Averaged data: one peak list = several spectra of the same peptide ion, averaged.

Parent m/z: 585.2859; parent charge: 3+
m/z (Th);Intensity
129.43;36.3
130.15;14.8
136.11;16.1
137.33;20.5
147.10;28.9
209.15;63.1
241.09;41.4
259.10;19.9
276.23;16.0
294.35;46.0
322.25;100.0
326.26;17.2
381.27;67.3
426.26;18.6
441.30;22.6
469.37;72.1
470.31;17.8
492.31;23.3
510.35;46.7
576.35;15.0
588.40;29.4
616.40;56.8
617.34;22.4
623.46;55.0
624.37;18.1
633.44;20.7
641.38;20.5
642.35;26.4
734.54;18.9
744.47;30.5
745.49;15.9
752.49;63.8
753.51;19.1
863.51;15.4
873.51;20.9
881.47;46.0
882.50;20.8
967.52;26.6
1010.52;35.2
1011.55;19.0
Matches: {"AHLFFQEEELESFK": 0.99}
PTMs: none | Calculated mass: 1752.8359 Da | Explained intensity: 78% | Residues the ladder does not order: A1-H2
Peak identities:
ion	m/z
b3	322.25
b4	469.37
y3	381.27
y6	752.49
b2	209.15
b5	616.40
y5	623.46
y4	510.35
y2	294.35
y7	881.47
y8	1010.52
b6	744.47
a5	588.40
y1	147.10
y4-H2O	492.31
y7^2 or a4	441.30
b5 iso1	617.34
b7	873.51
y7 iso1	882.50
y6 iso1	753.51
y8 iso1	1011.55
y6-H2O	734.54
y5 iso1	624.37
b4 iso1	470.31
y2-H2O	276.23
b6 iso1	745.49
y7-H2O	863.51
y1-NH3	130.15

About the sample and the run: Derived from Zea mays. Fragmented by HCD. Fragment m/z values are accurate only to about 0.5.